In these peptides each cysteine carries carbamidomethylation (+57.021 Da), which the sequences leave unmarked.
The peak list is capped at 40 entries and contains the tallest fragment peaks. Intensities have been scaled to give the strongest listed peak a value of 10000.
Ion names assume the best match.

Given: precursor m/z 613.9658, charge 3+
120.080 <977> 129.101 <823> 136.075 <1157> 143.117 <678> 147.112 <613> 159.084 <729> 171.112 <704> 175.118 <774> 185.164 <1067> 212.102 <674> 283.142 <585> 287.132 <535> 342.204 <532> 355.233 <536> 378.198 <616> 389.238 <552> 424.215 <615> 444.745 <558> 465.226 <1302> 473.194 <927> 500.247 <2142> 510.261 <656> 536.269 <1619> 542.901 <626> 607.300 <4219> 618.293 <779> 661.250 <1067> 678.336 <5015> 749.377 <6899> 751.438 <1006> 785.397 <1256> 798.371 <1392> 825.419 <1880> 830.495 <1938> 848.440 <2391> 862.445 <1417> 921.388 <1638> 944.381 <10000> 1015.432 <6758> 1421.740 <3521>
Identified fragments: 749.377: y9; 678.336: y8; 607.300: y7; 848.440: y10; 536.269: y6; 465.226: y5; 129.101: y1-H2O; 618.293: b7; 378.198: y4; 147.112: y1
Interpretation: MSGVATATAAMVAAAASSGSK [highly likely, 90%]
Modified residues: none
Molecular formula: C74H130N22O28S2
Precursor mass error: -6.0 ppm
Explained intensity: 34%
Bonds covered: 9 of 20
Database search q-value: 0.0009
Residues whose order the peaks leave open: M1-A7, T8-M11, S18-S20

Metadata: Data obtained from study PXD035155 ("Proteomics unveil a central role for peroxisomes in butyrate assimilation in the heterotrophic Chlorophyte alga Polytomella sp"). Sample species: Polytomella sp. SAG 198.80. Conditions of this sample: strain: SAG 198.80; material: cells; medium: HAP medium with acetate (1 gC/L); time: exponential growth phase. enzyme=trypsin. Note that the instrument was Q Exactive HF.